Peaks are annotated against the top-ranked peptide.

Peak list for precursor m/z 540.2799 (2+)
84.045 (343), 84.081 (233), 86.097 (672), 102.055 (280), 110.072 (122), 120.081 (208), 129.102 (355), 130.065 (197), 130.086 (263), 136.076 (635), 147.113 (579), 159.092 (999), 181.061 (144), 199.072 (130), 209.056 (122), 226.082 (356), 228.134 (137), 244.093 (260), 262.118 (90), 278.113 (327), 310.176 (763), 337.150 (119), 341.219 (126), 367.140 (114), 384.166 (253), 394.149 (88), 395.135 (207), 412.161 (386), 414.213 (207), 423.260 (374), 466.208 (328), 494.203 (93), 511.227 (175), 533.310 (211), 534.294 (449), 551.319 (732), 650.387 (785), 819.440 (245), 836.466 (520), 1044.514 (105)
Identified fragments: y1 at 147.11; y2 at 310.18; y3 at 423.26; y4 at 551.32; y5 at 650.39; y6 at 836.47; b2 at 244.09; y1-H2O at 129.10; y1-NH3 at 130.09; y4-H2O at 533.31; y4-NH3 at 534.29; y6-NH3 at 819.44; b2-H2O at 226.08; b3-H2O at 412.16; b4-H2O at 511.23; a1 at 102.06; int VQ at 228.13; int VQI at 341.22; int WVQ at 414.21; immonium E-H2O at 84.05; immonium K-NH3 at 84.08; immonium L/I at 86.10; immonium Y at 136.08; immonium W at 159.09
Suggested sequence: ENWVQIYK (secure, 99%)
Mods: none | Matched intensity: 79% | Bond coverage: 6 of 7 | Species: Flavobacterium johnsoniae

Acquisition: The biological material was derived from Flavobacterium johnsoniae. Sample conditions: strain: CJ1827 (streptomycin-resistant derivative of ATCC 17061); material: cell lysate; medium: Casitone Yeast Extract (CYE); extract: anti-GFP co-immunoprecipitation after DSSO cross-linking. Digestion enzyme: trypsin. The instrument was Q Exactive Plus. Fragment m/z values are singly charged equivalents where a charge could be assigned, and as recorded otherwise.